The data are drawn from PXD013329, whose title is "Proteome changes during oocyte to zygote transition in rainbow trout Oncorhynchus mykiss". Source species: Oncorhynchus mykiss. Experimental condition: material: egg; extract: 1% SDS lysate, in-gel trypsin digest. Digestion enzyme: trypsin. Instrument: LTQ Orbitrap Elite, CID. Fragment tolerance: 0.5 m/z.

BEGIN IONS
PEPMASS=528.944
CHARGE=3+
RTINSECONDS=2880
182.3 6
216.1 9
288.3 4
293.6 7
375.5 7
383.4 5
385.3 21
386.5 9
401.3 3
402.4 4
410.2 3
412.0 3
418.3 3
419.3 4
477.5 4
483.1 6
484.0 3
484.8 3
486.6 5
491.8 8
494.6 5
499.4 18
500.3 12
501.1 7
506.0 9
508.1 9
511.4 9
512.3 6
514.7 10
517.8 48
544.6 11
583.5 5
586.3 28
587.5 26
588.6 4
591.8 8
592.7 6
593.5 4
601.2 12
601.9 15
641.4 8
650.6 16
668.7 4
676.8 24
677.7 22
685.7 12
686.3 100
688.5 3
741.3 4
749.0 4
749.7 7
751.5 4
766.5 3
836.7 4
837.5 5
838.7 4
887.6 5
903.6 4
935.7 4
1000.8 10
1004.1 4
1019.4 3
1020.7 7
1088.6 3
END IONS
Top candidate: SQAIHLDAYSNPLR, 0.99
Modified residues: none | Formula: C69H109N21O22 | Calculated monoisotopic mass: 1583.8056 Da | Matched intensity: 16% | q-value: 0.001 | Measured neutral mass: 1583.810 Da
Peak identities:
216.1: b2
288.3: y2
385.3: y3
499.4: y4
586.3: y5
601.2: b11^2
685.7: y12^2